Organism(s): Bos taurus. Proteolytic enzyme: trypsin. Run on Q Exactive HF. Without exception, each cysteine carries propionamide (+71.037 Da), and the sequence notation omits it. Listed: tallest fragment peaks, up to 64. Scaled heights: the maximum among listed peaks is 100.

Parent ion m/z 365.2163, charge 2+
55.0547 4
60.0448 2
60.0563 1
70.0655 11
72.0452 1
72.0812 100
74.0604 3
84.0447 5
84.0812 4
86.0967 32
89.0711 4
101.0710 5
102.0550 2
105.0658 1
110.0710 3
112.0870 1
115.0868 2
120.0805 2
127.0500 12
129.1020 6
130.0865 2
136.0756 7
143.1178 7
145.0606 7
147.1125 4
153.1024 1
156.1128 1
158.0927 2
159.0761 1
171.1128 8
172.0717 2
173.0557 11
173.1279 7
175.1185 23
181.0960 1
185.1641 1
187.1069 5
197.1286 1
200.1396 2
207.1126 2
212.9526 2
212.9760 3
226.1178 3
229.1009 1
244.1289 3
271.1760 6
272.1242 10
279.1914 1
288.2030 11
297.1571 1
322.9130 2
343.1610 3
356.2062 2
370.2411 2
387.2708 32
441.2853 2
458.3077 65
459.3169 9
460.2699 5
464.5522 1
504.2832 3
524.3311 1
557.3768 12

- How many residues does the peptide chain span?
  It has 7 residues.

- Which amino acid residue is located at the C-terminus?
  Residue: arginine (R).

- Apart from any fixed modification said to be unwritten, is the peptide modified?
  No, none.

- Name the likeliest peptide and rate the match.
  GDVAVIR
ID confidence: confident

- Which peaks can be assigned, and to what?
  immonium V (72.0812), y4 (458.3077), immonium L/I (86.0967), y3 (387.2708), y1 (175.1185), y5 (557.3768), y2 (288.2030), b2 (173.0557), b3 (272.1242), internal VA (171.1128), internal VA-CO (143.1178), a2 (145.0606), y2-NH3 (271.1760), a3 (244.1289), b4 (343.1610), y1-NH3 (158.0927), y4-NH3 (441.2853), y3-NH3 (370.2411), immonium R-NH3 (112.0870), y5²⁺ (279.1914)

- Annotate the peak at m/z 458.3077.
  The peak at m/z 458.3077 comes from y4, that is, the last 4 residues (AVIR), charge 1+.